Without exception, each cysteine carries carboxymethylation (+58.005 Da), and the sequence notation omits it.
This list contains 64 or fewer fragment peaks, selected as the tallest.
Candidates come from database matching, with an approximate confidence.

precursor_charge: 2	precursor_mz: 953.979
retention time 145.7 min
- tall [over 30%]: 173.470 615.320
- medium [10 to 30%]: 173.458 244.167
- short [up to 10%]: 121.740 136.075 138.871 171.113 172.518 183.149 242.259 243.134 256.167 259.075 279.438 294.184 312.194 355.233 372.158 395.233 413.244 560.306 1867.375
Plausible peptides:
1) TPITFEVEEFVPCIPK | 90%
Formula: C89H135N17O27S
Bonds covered: 5 of 15
Observed mass: 1905.943 Da
Stretches of unproven order: T1-I3, E6-V11, P12-I14, P15-K16
Assigned peaks: {"y_5": 615.320, "y_2": 244.167, "b_3-H2O": 294.184, "b_3": 312.194, "b_4-H2O": 395.233, "int. PCI": 372.158, "b_4": 413.244, "b_5": 560.306, "a_2": 171.113}

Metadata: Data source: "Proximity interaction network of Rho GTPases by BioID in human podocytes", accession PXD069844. Species: Homo sapiens. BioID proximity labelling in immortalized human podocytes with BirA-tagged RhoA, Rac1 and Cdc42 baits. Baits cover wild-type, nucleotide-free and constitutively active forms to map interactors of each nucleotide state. Experimental condition: material: immortalized podocytes, streptavidin pulldown; treatment: BioID bait Cdc42; genotype: wild type. The proteins underwent trypsin digestion. Instrument used: Orbitrap Fusion.